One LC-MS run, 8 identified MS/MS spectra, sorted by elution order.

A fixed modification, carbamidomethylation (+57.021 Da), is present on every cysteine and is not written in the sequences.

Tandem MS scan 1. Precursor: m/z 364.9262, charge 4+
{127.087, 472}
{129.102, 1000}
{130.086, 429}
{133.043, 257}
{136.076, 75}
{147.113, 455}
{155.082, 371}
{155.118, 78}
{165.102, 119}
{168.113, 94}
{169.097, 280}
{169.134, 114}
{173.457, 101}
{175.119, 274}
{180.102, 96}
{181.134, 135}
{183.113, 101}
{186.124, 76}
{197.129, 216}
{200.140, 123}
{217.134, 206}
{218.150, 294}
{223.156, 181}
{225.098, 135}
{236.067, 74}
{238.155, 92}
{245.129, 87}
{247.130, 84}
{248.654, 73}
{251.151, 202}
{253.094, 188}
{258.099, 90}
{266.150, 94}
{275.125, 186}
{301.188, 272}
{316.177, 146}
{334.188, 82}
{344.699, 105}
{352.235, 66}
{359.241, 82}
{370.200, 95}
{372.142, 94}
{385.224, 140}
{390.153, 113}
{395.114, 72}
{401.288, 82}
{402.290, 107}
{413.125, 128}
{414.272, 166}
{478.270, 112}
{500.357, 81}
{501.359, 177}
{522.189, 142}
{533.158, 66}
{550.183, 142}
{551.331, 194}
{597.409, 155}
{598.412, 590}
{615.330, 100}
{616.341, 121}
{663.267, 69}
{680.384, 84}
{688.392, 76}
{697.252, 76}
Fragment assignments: 129.102 is y1-H2O+, 130.086 is y1-NH3+, 133.043 is C(cam) immonium, 147.113 is y1+, 168.113 is b2-H2O+, 169.097 is b2-NH3+, 186.124 is b2+, 200.140 is y2-H2O+, 218.150 is y2+, 266.150 is b3-NH3+, 301.188 is y3-CH4SO+, 414.272 is y4-CH4SO+, 478.270 is y4+, 551.331 is y5-CH4SO+, 615.330 is y5+, 688.392 is y6-CH4SO+
Sequences that fit:
* KGPFCDHHLM[Oxidation]AK, strong
Formula: C63H97N19O17S2 | Monoisotopic mass: 1455.6751 Da | Error: +0.4 ppm | Bond coverage: 5 of 11

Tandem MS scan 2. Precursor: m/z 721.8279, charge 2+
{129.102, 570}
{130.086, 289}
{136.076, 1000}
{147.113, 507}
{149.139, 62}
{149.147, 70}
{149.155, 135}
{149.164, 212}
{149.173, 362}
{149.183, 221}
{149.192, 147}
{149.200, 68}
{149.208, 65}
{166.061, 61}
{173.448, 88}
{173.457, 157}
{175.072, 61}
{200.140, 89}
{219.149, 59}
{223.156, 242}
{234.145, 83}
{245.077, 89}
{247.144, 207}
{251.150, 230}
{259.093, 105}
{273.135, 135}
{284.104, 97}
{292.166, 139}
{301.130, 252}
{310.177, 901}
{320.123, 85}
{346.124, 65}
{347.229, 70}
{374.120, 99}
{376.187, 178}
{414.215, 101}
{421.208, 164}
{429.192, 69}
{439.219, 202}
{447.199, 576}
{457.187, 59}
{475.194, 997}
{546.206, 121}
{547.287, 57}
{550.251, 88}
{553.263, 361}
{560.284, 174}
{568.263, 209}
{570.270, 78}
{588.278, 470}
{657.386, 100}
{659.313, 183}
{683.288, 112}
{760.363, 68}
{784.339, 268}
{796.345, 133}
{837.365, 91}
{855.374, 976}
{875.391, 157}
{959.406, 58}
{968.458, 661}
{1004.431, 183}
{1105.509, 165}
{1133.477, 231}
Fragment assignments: 129.102 is y1-H2O+, 130.086 is y1-NH3+, 136.076 is Y immonium, 147.113 is y1+, 175.072 is b2+, 223.156 is int. HI-CO, 245.077 is int. DE, 251.150 is int. HI, 259.093 is int. EE, 273.135 is int. YH-CO, 292.166 is y2-H2O+, 301.130 is int. YH, 310.177 is y2+, 320.123 is b3-H2O+, 346.124 is int. TDE, 374.120 is int. DEE, 414.215 is int. YHI, 421.208 is y3-H2O+, 429.192 is b8-H2O++, 439.219 is y3+, 447.199 is a4+, 457.187 is b4-H2O+, 475.194 is b4+, 550.251 is y4-H2O+, 553.263 is y9++, 560.284 is a5+, 568.263 is y4+, 570.270 is b5-H2O+, 588.278 is b5+, 659.313 is b6+, 683.288 is y5+, 760.363 is b7+, 784.339 is y6+, 837.365 is y7-H2O+, 855.374 is y7+, 875.391 is b8+, 968.458 is y8+, 1004.431 is b9+, 1105.509 is y9+, 1133.477 is b10+
Sequences that fit:
* SSYHIATDEEYK, very strong
Formula: C63H91N15O24 | Monoisotopic mass: 1441.6361 Da | Error: +3.5 ppm | Bond coverage: 10 of 11

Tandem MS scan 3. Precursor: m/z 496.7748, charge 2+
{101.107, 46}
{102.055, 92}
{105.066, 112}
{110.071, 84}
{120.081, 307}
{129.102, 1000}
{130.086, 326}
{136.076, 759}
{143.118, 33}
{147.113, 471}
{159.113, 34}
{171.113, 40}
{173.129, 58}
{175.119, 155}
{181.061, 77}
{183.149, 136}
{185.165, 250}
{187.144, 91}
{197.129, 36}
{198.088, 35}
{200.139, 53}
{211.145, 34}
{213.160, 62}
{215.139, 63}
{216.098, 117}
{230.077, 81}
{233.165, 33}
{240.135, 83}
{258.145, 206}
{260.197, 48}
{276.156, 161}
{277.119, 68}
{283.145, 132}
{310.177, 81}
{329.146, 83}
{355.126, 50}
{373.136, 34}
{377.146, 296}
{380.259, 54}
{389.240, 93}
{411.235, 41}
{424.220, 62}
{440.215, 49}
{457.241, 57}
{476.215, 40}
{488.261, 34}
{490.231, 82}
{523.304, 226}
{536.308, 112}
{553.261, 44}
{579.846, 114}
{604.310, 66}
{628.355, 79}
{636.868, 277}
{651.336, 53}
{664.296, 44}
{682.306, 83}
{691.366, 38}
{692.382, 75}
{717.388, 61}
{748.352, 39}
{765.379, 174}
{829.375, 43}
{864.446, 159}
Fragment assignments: 101.107 is a1+, 102.055 is E immonium, 120.081 is F immonium, 129.102 is y1-H2O+, 130.086 is y1-NH3+, 147.113 is y1+, 211.145 is b2-NH3+, 258.145 is y2-H2O+, 276.156 is y2+, 329.146 is int. VND, 377.146 is int. NDF, 389.240 is y3+, 440.215 is b4-NH3+, 457.241 is b4+, 476.215 is int. VNDF, 488.261 is p-NH3++, 490.231 is int. NDFL, 536.308 is y4+, 604.310 is b5+, 651.336 is y5+, 717.388 is b6+, 748.352 is y6-NH3+, 765.379 is y6+, 864.446 is y7+
Sequences that fit:
* KVNDFLEK, very strong
Formula: C45H73N11O14 | Monoisotopic mass: 991.5338 Da | Error: +1.2 ppm | Bond coverage: 7 of 7

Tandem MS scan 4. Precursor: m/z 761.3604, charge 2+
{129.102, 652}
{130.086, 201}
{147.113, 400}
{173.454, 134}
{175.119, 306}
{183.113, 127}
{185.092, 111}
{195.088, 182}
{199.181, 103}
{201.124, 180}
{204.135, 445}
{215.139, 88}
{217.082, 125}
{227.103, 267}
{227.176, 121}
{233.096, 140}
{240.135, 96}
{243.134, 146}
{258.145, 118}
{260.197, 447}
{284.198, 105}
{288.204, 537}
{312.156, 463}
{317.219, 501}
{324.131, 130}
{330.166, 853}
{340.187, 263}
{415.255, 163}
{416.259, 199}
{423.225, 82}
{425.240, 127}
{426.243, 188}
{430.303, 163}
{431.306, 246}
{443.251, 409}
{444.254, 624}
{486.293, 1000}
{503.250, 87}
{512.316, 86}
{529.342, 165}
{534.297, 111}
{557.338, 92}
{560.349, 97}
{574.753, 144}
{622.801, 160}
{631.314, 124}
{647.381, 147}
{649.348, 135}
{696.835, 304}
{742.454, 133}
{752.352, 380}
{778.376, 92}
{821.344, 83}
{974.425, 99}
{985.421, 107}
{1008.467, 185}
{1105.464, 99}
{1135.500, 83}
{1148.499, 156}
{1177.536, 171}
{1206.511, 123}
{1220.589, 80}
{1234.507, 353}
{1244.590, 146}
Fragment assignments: 175.119 is y1+, 233.096 is a2+, 288.204 is y2+, 622.801 is y10-NH3++, 631.314 is y10++, 696.835 is y11++, 752.352 is p-H2O++, 778.376 is y6+, 974.425 is b8+, 1008.467 is y8+, 1105.464 is b9+, 1206.511 is a10+, 1234.507 is b10+, 1244.590 is y10-NH3+
Sequences that fit:
* EMPRTEETMEIR, strong
Formula: C61H104N18O23S2 | Monoisotopic mass: 1520.6963 Da | Error: +6.5 ppm | Bond coverage: 8 of 11

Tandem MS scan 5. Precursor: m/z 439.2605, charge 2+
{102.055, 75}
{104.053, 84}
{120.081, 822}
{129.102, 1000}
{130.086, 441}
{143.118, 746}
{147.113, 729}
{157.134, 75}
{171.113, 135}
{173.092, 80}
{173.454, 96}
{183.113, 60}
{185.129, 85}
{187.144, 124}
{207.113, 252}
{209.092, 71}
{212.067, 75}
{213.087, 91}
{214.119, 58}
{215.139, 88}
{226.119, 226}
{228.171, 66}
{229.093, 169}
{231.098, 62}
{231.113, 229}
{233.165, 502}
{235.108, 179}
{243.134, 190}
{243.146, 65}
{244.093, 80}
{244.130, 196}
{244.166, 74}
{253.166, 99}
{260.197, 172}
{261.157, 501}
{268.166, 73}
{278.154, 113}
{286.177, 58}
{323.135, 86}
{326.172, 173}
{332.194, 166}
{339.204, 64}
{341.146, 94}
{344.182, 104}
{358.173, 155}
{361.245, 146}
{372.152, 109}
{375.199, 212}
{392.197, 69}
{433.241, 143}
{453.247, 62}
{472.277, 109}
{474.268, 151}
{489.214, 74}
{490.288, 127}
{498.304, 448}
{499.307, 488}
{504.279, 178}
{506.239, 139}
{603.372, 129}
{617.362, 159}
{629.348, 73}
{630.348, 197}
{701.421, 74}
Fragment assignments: 120.081 is F immonium, 129.102 is y1-H2O+, 130.086 is y1-NH3+, 147.113 is y1+, 233.165 is a2+, 243.146 is b2-H2O+, 244.130 is y2-NH3+, 261.157 is b2+, 268.166 is int. LAT-H2O, 286.177 is int. LAT, 332.194 is y3+, 358.173 is int. ATAN, 433.241 is y4+, 504.279 is y5+, 617.362 is b6+
Sequences that fit:
* IFLATANK, very strong
Formula: C41H68N10O11 | Monoisotopic mass: 876.5069 Da | Error: -0.5 ppm | Bond coverage: 6 of 7

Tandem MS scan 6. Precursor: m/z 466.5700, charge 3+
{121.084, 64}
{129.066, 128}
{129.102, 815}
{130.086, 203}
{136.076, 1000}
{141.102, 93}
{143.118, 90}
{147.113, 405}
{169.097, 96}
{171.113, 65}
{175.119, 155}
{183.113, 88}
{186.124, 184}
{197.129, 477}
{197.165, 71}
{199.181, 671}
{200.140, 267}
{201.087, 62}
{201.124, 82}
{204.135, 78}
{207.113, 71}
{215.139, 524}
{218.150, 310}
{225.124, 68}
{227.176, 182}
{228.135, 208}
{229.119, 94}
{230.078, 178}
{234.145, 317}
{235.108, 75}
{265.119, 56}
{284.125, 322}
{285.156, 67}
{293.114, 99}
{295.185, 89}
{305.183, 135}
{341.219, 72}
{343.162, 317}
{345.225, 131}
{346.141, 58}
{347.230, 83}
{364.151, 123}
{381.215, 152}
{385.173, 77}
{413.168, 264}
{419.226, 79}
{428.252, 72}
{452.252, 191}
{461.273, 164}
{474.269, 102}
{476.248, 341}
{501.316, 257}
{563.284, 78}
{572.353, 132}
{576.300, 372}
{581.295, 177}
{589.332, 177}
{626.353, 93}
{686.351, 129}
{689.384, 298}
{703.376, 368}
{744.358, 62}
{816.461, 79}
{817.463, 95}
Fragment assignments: 129.102 is y1-H2O+, 130.086 is y1-NH3+, 136.076 is Y immonium, 147.113 is y1+, 197.129 is b4-NH3++, 200.140 is y2-H2O+, 201.124 is y2-NH3+, 218.150 is y2+, 284.125 is int. PAD, 346.141 is int. YEA-H2O, 364.151 is int. YEA, 381.215 is y3+, 413.168 is int. PADE, 452.252 is y4+, 563.284 is y5-H2O+, 581.295 is y5+, 744.358 is y6+
Sequences that fit:
* KIPADEYEAYAK, very strong
Formula: C64H96N14O21 | Monoisotopic mass: 1396.6874 Da | Error: +0.5 ppm | Bond coverage: 6 of 11
Probable second peptide in the scan: LLNLGNSAK/2 at m/z 465.27, with 227.176 is b2+, 305.183 is y3+, 341.219 is b3+, 419.226 is y4+, 476.248 is y5+, 589.332 is y6+, 703.376 is y7+, 816.461 is y8+

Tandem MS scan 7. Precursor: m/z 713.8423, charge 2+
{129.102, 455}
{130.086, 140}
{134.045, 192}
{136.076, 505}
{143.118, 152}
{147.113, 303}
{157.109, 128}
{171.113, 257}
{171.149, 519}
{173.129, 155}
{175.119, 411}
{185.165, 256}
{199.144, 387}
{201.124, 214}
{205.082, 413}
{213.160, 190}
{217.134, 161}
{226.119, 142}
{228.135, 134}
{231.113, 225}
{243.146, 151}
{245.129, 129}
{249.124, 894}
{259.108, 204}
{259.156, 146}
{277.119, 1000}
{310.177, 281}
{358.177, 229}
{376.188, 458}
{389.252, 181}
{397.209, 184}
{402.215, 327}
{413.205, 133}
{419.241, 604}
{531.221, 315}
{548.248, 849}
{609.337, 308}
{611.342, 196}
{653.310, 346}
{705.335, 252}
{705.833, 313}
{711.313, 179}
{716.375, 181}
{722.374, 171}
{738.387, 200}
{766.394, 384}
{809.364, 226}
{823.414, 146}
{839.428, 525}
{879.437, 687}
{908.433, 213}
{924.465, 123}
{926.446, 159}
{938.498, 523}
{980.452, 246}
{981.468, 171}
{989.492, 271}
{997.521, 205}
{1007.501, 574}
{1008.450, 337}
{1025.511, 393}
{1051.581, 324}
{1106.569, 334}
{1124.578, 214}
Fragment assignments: 136.076 is Y immonium, 157.109 is y1-H2O+, 175.119 is y1+, 402.215 is y3-NH3+, 419.241 is y3+, 531.221 is b4-NH3+, 548.248 is b4+, 705.335 is p-NH3++, 705.833 is p-NH3++ isotope, 711.313 is b5+, 716.375 is y6+, 879.437 is y7+, 980.452 is a8+, 1008.450 is b8+
Sequences that fit:
* RFEDYPAEPFR, strong
Formula: C66H91N17O19 | Monoisotopic mass: 1425.6677 Da | Error: +1.6 ppm | Bond coverage: 4 of 10
Probable second peptide in the scan: EFVIVTEGYNKK/2 at m/z 713.88, with 147.113 is y1+, 277.119 is b2+, 376.188 is b3+, 389.252 is y3+, 609.337 is y5+, 839.428 is y7+, 938.498 is y8+, 1051.581 is y9+

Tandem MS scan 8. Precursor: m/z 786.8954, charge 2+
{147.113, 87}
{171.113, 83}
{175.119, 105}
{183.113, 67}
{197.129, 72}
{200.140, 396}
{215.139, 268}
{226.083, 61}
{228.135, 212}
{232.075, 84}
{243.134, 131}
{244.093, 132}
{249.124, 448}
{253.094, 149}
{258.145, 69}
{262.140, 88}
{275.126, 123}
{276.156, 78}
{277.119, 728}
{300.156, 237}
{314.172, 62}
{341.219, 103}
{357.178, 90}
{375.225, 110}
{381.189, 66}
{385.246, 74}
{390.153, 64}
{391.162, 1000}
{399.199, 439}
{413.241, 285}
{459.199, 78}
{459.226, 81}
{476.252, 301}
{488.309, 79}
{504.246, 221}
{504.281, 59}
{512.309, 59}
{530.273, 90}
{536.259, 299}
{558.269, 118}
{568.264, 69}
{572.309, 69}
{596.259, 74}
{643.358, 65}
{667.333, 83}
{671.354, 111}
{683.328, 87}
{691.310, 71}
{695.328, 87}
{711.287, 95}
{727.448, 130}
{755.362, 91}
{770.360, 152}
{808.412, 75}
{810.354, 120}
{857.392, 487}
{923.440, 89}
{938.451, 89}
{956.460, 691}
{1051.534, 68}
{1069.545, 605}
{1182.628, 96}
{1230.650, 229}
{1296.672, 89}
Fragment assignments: 147.113 is y1+, 200.140 is int. NI-CO, 226.083 is int. EN-H2O, 228.135 is int. NI, 244.093 is int. EN, 249.124 is a2+, 253.094 is int. HD, 262.140 is y2+, 275.126 is int. HH, 277.119 is b2+, 341.219 is int. NII, 357.178 is int. ENI, 381.189 is y3-H2O+, 390.153 is int. HHD, 391.162 is b3+, 399.199 is y3+, 459.199 is int. SSFH, 476.252 is a4+, 504.246 is b4+, 536.259 is y4+, 683.328 is y5+, 770.360 is y6+, 857.392 is y7+, 938.451 is y8-H2O+, 956.460 is y8+, 1051.534 is y9-H2O+, 1069.545 is y9+, 1182.628 is y10+, 1296.672 is y11+
Sequences that fit:
* FENIIVSSFHHDK, very strong
Formula: C72H105N19O21 | Monoisotopic mass: 1571.7732 Da | Error: +1.9 ppm | Bond coverage: 11 of 12

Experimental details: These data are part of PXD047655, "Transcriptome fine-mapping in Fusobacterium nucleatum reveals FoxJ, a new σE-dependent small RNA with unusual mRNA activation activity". Derived from Fusobacterium nucleatum subsp. nucleatum ATCC 23726. The sample: strain: ATCC 23726; material: cells; genome: NZ_CP028109.1. Digestion of the proteins employed trypsin. These are HCD spectra acquired on Orbitrap Fusion.